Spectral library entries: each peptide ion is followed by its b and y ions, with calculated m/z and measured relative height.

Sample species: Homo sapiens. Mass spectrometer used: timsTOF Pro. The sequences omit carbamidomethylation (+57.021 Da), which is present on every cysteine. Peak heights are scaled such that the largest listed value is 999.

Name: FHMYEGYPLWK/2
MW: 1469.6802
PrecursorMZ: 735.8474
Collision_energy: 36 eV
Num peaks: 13
285.1346 999 b2
333.1921 963 y2
416.1751 589 b3
543.3289 384 y4
579.2384 945 b4
706.3923 812 y5
708.2810 696 b5
763.4138 598 y6
892.4564 401 y7
928.3658 455 b7
1055.5197 348 y8
1138.5027 285 b9
1186.5602 446 y9

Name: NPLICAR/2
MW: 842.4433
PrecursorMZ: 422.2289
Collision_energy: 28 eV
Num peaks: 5
325.1870 827 b3
406.1867 821 y3
519.2708 564 y4
632.3549 999 y5
729.4076 398 y6

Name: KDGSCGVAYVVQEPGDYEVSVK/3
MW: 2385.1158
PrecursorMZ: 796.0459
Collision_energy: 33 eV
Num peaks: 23
333.2133 659 y3
388.1738 597 b8^2
432.2816 459 y4
469.7055 986 b9^2
497.2480 666 y9^2
519.2397 635 b10^2
561.3243 390 y5
561.7693 534 y10^2
568.7739 942 b11^2
632.8032 685 b12^2
675.3328 999 y12^2
697.3245 741 b13^2
704.3032 603 b7
724.3876 647 y6
775.3403 572 b8
896.4360 622 y8
938.4036 145 b9
993.4888 949 y9
1037.4720 346 b10
1122.5314 396 y10
1136.5405 760 b11
1250.5900 528 y11
1264.5990 515 b12

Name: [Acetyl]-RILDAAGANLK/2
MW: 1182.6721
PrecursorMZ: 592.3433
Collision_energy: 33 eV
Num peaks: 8
502.2984 612 y5
573.3355 836 y6
611.3511 724 b5
739.4097 673 b7
759.3995 560 y8
810.4468 999 b8
872.4836 826 y9
985.5677 489 y10

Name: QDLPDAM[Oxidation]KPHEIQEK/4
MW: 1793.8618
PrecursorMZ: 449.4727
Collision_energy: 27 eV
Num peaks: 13
357.1768 850 b3
392.2034 894 y6^2
404.2140 692 y3
504.7773 806 y8^2
517.2980 973 y4
569.2566 202 b5
578.2950 973 y9^2
646.3406 990 y5
671.3270 999 y11^2
783.3995 639 y6
880.4523 79 y7
915.4241 639 b8
1008.5472 473 y8

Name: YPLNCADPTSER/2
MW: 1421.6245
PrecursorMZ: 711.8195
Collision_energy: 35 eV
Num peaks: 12
374.2074 401 b3
488.2504 468 b4
589.2940 999 y5
648.2810 94 b5
704.3210 192 y6
719.3181 303 b6
775.3581 375 y7
834.3451 392 b7
935.3887 647 y8
1032.4456 205 b9
1049.4316 201 y9
1162.5157 201 y10

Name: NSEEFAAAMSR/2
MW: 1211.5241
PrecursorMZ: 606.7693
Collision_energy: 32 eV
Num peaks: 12
331.1248 256 b3
393.1915 186 y3
460.1674 410 b4
464.2286 378 y4
535.2657 616 y5
606.3028 999 y6
607.2358 250 b5
678.2729 165 b6
753.3712 584 y7
882.4138 709 y8
1011.4564 470 y9
1098.4884 203 y10

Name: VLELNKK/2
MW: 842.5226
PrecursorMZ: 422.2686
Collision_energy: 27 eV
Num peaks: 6
213.1598 504 b2
275.2078 331 y2
389.2507 592 y3
502.3347 796 y4
631.3774 999 y5
744.4614 950 y6

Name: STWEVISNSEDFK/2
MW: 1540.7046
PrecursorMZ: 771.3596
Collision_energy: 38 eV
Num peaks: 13
409.2082 521 y3
504.2089 999 b4
538.2507 565 y4
603.2773 483 b5
625.2828 593 y5
716.3614 461 b6
739.3257 324 y6
803.3934 521 b7
826.3577 867 y7
939.4418 960 y8
1038.5103 922 y9
1167.5529 225 y10
1353.6321 379 y11

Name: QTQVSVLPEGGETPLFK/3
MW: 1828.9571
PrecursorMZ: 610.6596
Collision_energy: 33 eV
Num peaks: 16
230.1135 390 b2
358.1721 476 b3
457.2405 690 b4
504.3181 361 y4
537.7769 523 y10^2
544.2726 875 b5
594.3190 281 y11^2
605.3657 257 y5
643.3409 523 b6
734.4083 390 y6
756.4250 385 b7
791.4298 352 y7
848.4512 999 y8
851.4565 266 y16^2
977.4938 571 y9
1074.5466 680 y10

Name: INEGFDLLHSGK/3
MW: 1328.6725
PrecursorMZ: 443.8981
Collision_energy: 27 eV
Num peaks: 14
228.1343 459 b2
291.1663 246 y3
385.2138 359 y7^2
428.2252 999 y4
458.7480 335 y8^2
487.2587 400 y9^2
541.3093 494 y5
551.7800 364 y10^2
654.3933 818 y6
676.2937 165 b6
769.4203 437 y7
916.4887 254 y8
973.5101 648 y9
1102.5527 181 y10